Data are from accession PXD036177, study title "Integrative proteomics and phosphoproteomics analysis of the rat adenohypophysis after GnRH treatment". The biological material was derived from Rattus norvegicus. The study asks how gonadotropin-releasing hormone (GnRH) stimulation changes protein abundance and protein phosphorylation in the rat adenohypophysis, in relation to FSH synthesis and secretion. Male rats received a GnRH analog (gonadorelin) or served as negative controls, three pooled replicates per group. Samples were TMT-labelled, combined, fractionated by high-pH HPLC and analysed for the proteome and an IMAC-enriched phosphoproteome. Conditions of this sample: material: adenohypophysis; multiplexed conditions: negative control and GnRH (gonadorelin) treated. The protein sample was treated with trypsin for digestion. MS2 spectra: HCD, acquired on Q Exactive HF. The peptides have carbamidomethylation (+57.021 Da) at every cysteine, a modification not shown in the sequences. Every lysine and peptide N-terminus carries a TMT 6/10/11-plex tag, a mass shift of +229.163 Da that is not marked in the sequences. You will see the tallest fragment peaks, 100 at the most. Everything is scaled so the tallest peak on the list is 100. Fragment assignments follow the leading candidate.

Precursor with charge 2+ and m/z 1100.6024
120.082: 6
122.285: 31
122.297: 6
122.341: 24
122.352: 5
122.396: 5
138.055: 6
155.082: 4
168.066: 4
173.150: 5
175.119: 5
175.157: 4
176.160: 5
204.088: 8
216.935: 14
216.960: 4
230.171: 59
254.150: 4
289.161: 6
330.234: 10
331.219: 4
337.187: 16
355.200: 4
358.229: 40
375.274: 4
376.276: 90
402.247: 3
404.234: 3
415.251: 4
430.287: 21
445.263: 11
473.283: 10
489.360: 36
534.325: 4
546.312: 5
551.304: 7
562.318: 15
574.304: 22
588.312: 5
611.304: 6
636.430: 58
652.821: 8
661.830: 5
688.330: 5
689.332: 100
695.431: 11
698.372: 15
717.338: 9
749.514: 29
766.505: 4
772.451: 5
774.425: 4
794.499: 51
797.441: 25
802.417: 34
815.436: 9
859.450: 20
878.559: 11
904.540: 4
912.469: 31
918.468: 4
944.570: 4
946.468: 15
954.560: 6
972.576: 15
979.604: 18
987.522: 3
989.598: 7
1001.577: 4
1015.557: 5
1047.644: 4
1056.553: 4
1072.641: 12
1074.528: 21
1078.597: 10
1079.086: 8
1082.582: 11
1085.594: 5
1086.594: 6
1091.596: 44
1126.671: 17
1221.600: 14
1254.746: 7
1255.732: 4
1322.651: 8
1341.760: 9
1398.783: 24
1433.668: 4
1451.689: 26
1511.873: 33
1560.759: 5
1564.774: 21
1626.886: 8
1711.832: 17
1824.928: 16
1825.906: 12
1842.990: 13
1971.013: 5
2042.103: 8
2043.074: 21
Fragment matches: 376.276: y1 +K, 489.360: y2 +I, 636.430: y3 +F, 749.514: y4 +I, 878.559: y5 +E, 979.604: y6 +T, 1126.671: y7 +F, 1254.746: y8 +Q, 1341.760: y9 +S, 1398.783: y10 +G, 1511.873: y11 +L, 1626.886: y12 +D, 1842.990: y14 +SE, 358.229: b1 +Q, 445.263: b2 +S, 574.304: b3 +E, 689.332: b4 +D, 802.417: b5 +L, 946.468: b7 +GS, 1074.528: b8 +Q, 1221.600: b9 +F, 1322.651: b10 +T, 1451.689: b11 +E, 1564.774: b12 +I, 1711.832: b13 +F, 1824.928: b14 +I, 1433.668: b11-H2O, 330.234: a1, 546.312: a3, 774.425: a5, 1091.596: precursor-H2O(2+), 120.082: Imm-F, 230.171: tag ion
Call: QSEDLGSQFTEIFIK, 0.99
Precursor mass error: +3.3 ppm | Bonds covered: 14 of 14 | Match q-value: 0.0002 | From protein: General vesicular transport factor p115 (Uso1, P41542) | Residues the ladder does not order: none